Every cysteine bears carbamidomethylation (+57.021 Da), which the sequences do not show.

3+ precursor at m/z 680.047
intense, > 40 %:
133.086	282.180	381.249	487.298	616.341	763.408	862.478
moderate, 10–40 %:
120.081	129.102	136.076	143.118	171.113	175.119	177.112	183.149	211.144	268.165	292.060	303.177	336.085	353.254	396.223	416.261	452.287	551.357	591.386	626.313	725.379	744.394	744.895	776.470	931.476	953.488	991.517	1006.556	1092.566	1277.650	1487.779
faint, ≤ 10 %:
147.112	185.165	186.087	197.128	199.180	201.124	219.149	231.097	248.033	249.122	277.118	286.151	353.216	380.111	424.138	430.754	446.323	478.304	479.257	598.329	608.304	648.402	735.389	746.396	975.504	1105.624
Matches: {"AVPLAVPLGQTEVFQ(deam)ALQR": "99%"}
Mods: deamidation on Q15 | Formula: C93H152N24O27 | Theoretical neutral mass: 2037.1259 Da | Stretches of unproven order: A1-V2, G9-Q10
Fragment assignments: 120.081 F immonium; 143.118 a2; 171.113 b2; 175.119 y1; 183.149 int. PL-28; 186.087 int. GQ; 197.128 int. VP; 211.144 int. PL; 231.097 int. TE; 249.122 int. FQ(deam)-28; 268.165 b3; 277.118 int. FQ(deam); 282.180 int. PLA; 286.151 y2-17; 303.177 y2; 353.254 a4; 381.249 b4; 396.223 int. PLGQ; 416.261 y3; 452.287 b5; 478.304 int. PLAVP; 487.298 y4; 551.357 b6; 591.386 int. PLAVPL; 616.341 y5; 626.313 int. PLGQTE; 648.402 b7; 735.389 y13-18^2; 744.394 y13^2; 744.895 y13^2 iso1; 763.408 y6; 862.478 y7; 991.517 y8; 1092.566 y9; 1277.650 y11; 1487.779 y13

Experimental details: Taxon: Homo sapiens. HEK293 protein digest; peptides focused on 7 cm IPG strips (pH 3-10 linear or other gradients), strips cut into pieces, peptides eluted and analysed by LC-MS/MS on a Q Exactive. Conditions of this sample: run type: fraction series; strain: HEK293; material: cells; dose: 250 µg peptide; fraction: 05. The protease used was trypsin. The peptide ions were fragmented by HCD.